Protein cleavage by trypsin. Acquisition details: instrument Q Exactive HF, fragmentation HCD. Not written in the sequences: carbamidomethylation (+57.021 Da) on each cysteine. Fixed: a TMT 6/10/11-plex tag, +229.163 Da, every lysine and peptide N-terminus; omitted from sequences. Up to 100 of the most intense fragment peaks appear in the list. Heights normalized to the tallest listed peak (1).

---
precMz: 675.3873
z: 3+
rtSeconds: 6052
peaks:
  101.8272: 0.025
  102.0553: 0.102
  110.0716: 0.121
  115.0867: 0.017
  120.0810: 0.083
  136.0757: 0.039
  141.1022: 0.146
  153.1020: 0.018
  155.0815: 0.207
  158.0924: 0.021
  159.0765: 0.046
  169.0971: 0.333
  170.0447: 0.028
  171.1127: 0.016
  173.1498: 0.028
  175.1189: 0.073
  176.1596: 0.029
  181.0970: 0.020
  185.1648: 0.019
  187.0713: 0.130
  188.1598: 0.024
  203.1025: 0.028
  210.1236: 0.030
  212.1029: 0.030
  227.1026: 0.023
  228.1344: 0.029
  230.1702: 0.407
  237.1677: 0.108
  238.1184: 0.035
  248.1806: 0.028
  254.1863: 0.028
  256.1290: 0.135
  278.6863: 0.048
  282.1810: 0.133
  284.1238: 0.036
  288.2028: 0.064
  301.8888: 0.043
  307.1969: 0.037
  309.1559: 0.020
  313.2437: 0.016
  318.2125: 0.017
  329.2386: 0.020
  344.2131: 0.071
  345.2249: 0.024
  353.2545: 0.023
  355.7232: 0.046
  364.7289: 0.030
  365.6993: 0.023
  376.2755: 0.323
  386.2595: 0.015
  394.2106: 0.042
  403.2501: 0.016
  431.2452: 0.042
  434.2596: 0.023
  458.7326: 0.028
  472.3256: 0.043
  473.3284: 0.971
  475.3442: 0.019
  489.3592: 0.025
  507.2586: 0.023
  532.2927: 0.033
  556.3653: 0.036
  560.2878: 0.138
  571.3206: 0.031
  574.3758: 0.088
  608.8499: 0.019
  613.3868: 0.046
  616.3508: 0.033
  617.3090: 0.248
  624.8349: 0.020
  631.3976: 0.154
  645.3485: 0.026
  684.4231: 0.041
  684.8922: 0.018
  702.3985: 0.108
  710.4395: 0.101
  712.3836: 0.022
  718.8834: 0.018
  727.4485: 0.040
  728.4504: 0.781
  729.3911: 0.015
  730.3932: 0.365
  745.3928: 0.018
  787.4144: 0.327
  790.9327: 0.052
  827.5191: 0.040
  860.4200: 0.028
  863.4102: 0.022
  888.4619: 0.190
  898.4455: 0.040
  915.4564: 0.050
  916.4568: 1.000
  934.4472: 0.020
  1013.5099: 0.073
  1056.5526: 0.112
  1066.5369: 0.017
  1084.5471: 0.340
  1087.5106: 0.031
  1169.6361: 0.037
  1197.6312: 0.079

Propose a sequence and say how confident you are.
* NSEGLGEPALVPGTPK [0.99]

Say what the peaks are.
b7 916.4568
y2 473.3284
y5 728.4504
cleaved tag 230.1702
b5 730.3932
b9 1084.5471
internal PA 169.0971
b6 787.4144
y1 376.2755
b4 617.3090
internal PG 155.0815
a7 888.4619
y4 631.3976
internal PA-CO 141.1022
b3 560.2878
internal PGT 256.1290
internal PAL 282.1810
internal EG 187.0713
a9 1056.5526
a5 702.3985
y2++ 237.1677
imm E 102.0553
y5-H2O 710.4395
y3 574.3758
b10 1197.6312
b8 1013.5099
b1 344.2131
y3-H2O++ 278.6863
y4-H2O 613.3868
y5-H2O++ 355.7232
internal GT 159.0765
b2 431.2452
y6 827.5191
b7-H2O 898.4455
a10 1169.6361
y4-H2O++ 307.1969
internal GEP 284.1238
y3-H2O 556.3653
internal PGT-H2O 238.1184
a3 532.2927
y5++ 364.7289
internal GLG 228.1344
internal EP 227.1026
b5-H2O 712.3836
b9-H2O 1066.5369
a2 403.2501
internal GL 171.1127